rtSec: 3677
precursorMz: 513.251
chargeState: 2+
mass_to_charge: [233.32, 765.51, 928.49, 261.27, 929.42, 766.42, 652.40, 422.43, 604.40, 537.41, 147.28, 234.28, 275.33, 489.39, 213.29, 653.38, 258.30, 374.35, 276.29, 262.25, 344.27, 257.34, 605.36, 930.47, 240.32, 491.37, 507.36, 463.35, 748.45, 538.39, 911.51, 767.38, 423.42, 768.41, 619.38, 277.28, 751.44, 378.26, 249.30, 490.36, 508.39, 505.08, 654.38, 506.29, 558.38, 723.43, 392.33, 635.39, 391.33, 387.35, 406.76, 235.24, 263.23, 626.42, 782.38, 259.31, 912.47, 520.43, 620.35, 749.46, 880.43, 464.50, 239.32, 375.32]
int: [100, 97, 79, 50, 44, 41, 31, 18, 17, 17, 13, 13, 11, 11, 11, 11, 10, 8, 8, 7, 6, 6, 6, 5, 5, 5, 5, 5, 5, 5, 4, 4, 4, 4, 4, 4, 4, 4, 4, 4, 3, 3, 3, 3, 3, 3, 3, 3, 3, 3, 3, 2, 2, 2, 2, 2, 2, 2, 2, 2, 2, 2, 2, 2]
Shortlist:
1. M(+15.99)LMNKMNK [weak, 55%]
Neutral mass: 1024.487 Da
Annotated peaks: 147.28 y1, 233.32 a2, 261.27 y2 or b2, 489.39 b4-NH3, 490.36 b4-NH3 13C, 506.29 b4, 520.43 y4, 765.51 y6, 766.42 y6 13C

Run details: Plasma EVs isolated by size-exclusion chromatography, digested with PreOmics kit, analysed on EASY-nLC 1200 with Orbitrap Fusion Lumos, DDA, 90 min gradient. Experimental condition: material: plasma extracellular vesicles. The peptides result from digestion with trypsin. These are HCD spectra acquired on Orbitrap Fusion Lumos. Fragment masses are of low resolution, good to about 0.5 m/z.